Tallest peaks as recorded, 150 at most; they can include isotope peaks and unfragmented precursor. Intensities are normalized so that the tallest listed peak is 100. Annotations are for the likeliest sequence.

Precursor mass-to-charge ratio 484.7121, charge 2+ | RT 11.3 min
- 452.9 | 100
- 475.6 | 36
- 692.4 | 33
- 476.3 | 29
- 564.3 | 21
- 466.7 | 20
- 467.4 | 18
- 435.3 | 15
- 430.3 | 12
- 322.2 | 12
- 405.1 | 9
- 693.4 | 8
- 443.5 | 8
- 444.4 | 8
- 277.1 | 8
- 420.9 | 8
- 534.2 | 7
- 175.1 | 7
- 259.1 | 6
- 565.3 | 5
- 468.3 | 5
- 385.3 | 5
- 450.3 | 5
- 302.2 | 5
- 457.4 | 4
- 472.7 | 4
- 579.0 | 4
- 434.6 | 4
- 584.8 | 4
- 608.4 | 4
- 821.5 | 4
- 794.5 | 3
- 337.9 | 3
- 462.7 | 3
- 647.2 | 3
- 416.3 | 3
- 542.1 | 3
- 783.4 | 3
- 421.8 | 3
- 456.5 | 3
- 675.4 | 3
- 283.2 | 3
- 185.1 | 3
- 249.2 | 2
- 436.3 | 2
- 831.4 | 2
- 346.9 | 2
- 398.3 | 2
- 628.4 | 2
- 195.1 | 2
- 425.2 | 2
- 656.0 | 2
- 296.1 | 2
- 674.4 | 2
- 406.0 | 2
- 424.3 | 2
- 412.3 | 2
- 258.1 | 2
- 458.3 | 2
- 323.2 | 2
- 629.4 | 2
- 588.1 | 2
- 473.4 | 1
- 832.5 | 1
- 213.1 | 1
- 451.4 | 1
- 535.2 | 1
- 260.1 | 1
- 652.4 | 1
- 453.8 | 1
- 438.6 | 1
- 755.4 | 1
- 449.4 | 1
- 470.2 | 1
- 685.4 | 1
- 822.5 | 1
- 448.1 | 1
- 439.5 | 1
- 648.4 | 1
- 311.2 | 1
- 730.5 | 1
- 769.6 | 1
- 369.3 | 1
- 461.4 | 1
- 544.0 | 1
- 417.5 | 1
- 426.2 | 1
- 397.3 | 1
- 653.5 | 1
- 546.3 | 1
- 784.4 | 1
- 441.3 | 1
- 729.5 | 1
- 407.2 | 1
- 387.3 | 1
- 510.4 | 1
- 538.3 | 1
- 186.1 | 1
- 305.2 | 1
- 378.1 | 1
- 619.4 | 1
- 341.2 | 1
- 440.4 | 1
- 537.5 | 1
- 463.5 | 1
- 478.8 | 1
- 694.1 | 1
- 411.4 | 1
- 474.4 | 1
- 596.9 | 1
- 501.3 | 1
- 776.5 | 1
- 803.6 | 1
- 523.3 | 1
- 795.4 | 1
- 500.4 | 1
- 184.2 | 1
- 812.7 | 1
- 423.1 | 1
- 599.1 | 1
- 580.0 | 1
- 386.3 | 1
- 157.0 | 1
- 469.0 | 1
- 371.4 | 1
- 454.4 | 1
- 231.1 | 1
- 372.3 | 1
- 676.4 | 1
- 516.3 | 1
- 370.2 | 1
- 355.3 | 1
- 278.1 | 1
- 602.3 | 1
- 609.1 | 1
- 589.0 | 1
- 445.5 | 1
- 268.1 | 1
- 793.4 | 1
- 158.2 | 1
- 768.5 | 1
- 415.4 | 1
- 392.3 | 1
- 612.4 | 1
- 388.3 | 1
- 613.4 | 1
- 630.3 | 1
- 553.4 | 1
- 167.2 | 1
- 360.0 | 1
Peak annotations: 175.1 [y1 +R]; 322.2 [y2 +M[Oxidation]]; 435.3 [y3 +L]; 564.3 [y4 +E]; 692.4 [y5 +Q]; 821.5 [y6 +E]; 277.1 [b2 +M[Oxidation]E]; 405.1 [b3 +Q]; 534.2 [b4 +E]; 647.2 [b5 +L]; 794.5 [b6 +M[Oxidation]]; 675.4 [y5-NH3]; 259.1 [b2-H2O]; 249.2 [a2]; 475.6 [parent-H2O^2]; 406.0 [b3 isotope]; 436.3 [y3 isotope]; 535.2 [b4 isotope]; 565.3 [y4 isotope]; 648.4 [b5 isotope]; 676.4 [y5-NH3 isotope]; 693.4 [y5 isotope]; 795.4 [b6 isotope]; 822.5 [y6 isotope]
Best candidate: M[Oxidation]EQELM[Oxidation]R (prob. 0.99)
PTMs: oxidation on M1 and oxidation on M6
Calculated monoisotopic mass: 967.4103 Da
Share of listed intensity explained: 34%
Cleavages seen: 6 of 6
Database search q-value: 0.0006
Neutral mass: 967.410 Da
Stretches of unproven order: none

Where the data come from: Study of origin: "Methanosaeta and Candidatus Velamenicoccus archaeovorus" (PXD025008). Experimental condition: run type: fraction series; organism: Methanosaeta and Candidatus Velamenicoccus archaeovorus (enrichment culture); material: cells; medium: methanogenic medium with limonene as carbon source; fraction: gel slice 10. enzyme=trypsin. Fragmentation by CID; spectra measured on LTQ Orbitrap Velos. Fragment tolerance: 0.5 m/z.